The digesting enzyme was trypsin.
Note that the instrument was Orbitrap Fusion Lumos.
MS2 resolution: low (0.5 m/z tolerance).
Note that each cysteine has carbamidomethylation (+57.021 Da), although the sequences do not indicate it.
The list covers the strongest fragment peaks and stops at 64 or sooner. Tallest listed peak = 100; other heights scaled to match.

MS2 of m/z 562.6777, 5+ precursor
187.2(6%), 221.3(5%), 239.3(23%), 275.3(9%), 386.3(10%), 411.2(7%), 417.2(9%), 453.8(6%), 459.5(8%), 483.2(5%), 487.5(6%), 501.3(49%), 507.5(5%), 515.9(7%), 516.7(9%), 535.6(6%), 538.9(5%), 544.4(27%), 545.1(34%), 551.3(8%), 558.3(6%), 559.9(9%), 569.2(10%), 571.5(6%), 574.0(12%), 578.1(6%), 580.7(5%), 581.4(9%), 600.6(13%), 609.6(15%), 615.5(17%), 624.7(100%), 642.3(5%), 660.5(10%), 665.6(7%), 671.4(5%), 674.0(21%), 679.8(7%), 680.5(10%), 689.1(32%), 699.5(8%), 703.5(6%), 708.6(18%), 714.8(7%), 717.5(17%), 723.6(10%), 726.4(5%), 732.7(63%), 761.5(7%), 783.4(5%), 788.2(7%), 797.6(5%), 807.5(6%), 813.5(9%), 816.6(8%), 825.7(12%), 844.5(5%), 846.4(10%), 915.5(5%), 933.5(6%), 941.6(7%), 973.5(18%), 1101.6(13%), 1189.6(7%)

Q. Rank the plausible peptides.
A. THFDPKTFGEGESECGIRPLFEKK
Match probability: 0.99

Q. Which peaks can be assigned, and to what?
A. 275.3 y2, 551.3 y4, 761.5 y6, 459.5 y7++, 544.4 y9++, 624.7 y10++, 689.1 y11++, 732.7 y12++, 825.7 y14++, 239.3 b2, 386.3 b3, 501.3 b4, 726.4 b6, 609.6 b11++, 674.0 b12++, 717.5 b13++, 723.6 y12-H2O++, 816.6 y14-H2O++, 221.3 b2-H2O, 708.6 b13-H2O++ or b6-H2O